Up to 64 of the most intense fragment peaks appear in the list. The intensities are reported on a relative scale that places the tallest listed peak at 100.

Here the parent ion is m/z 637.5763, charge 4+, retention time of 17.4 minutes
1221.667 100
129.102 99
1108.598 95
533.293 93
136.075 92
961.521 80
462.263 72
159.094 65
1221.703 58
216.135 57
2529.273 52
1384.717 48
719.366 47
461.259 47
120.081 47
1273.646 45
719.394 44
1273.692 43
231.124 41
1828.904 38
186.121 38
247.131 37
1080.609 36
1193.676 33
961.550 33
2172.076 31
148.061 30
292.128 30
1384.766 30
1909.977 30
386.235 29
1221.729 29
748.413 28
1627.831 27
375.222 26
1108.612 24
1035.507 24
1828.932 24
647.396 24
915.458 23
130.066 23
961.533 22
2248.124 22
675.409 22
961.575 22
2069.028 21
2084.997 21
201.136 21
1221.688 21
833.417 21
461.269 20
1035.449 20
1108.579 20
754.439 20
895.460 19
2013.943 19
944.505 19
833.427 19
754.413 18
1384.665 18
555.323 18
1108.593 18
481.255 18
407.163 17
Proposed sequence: NVKHPVTGQFLYQDSNWASKVE
Match confidence: very high
Modifications: none
Matched intensity: 47%
Bond coverage: 13 of 21
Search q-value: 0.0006
Protein: Transferrin receptor protein 1 (TFRC, P02786)
Location: 512-533
Taxon: Homo sapiens
Observed mass: 2546.276 Da
Peak annotations:
120.081  immonium F
136.075  immonium Y
148.061  y1
159.094  immonium W
186.121  a2
216.135  internal-SK
247.131  y2
292.128  internal-YQ
375.222  y3
461.259  b4-18
462.263  y4
481.255  b9(2+)
533.293  y5
719.366  y6
833.417  y7
944.505  b9-17
961.521  b9
1108.593  b10
1193.676  a11
1221.667  b11
1384.717  b12
1627.831  b14
1828.904  b16
2069.028  y18

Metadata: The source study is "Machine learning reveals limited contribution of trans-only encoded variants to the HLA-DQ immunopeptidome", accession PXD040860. The material is from Homo sapiens. Sample conditions: run type: fraction series; strain: IHW09090; material: HLA-homozygous B lymphoblastoid cells; medium: RPMI with 15% fetal bovine serum and sodium pyruvate; extract: HLA-DQ-bound peptides (SPVL3 antibody affinity eluate); fraction: RP-HPLC fraction 22. The peptides were analyzed without enzymatic digestion. The instrument was TripleTOF 5600.